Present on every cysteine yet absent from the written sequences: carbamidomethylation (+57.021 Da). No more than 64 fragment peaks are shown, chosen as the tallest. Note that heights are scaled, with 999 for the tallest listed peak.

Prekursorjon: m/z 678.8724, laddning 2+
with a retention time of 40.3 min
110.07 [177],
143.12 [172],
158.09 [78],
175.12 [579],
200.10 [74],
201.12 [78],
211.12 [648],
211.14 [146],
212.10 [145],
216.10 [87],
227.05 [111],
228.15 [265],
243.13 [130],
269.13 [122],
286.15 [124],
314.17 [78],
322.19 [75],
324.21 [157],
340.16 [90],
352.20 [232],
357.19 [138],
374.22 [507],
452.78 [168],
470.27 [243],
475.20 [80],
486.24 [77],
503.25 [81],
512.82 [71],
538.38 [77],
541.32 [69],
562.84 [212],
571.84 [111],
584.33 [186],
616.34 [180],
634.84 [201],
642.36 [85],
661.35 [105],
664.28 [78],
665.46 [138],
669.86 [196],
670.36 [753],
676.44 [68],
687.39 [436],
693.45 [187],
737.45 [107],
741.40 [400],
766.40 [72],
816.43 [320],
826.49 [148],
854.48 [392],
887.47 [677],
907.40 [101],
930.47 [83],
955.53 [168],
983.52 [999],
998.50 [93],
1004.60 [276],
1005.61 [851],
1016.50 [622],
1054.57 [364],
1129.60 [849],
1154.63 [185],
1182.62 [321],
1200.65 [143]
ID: ARLEAEALEAQR (99%)
Formula: C56H97N19O20; Error: +10.7 ppm; Matched intensity: 69%; Bond coverage: 10 of 11; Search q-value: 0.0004; Measured neutral mass: 1355.730 Da; Residues whose order the peaks leave open: A1-R2
Fragment matches:
110.07 [177] <?>,
143.12 [172] <?>,
158.09 [78] <y1-NH3>,
175.12 [579] <y1>,
200.10 [74] <int. AQ>,
201.12 [78] <?>,
211.12 [648] <b2-NH3>,
211.14 [146] <?>,
212.10 [145] <?>,
216.10 [87] <?>,
227.05 [111] <?>,
228.15 [265] <b2>,
243.13 [130] <int. LE>,
269.13 [122] <?>,
286.15 [124] <y2-NH3>,
314.17 [78] <int. LEA>,
322.19 [75] <?>,
324.21 [157] <b3-NH3>,
340.16 [90] <?>,
352.20 [232] <?>,
357.19 [138] <y3-NH3>,
374.22 [507] <y3>,
452.78 [168] <?>,
470.27 [243] <b4>,
475.20 [80] <?>,
486.24 [77] <y4-NH3>,
503.25 [81] <?>,
512.82 [71] <?>,
538.38 [77] <?>,
541.32 [69] <b5>,
562.84 [212] <?>,
571.84 [111] <?>,
584.33 [186] <?>,
616.34 [180] <y5>,
634.84 [201] <y11-NH3²⁺>,
642.36 [85] <a6>,
661.35 [105] <?>,
664.28 [78] <?>,
665.46 [138] <?>,
669.86 [196] <precursor-H2O²⁺>,
670.36 [753] <b6>,
676.44 [68] <?>,
687.39 [436] <y6>,
693.45 [187] <?>,
737.45 [107] <?>,
741.40 [400] <b7>,
766.40 [72] <?>,
816.43 [320] <y7>,
826.49 [148] <?>,
854.48 [392] <b8>,
887.47 [677] <y8>,
907.40 [101] <?>,
930.47 [83] <?>,
955.53 [168] <a9>,
983.52 [999] <b9>,
998.50 [93] <y9-H2O>,
1004.60 [276] <?>,
1005.61 [851] <?>,
1016.50 [622] <y9>,
1054.57 [364] <b10>,
1129.60 [849] <y10>,
1154.63 [185] <a11>,
1182.62 [321] <b11>,
1200.65 [143] <?>

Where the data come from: Digestion protease: trypsin. Acquisition details: instrument Orbitrap Fusion Lumos, fragmentation HCD.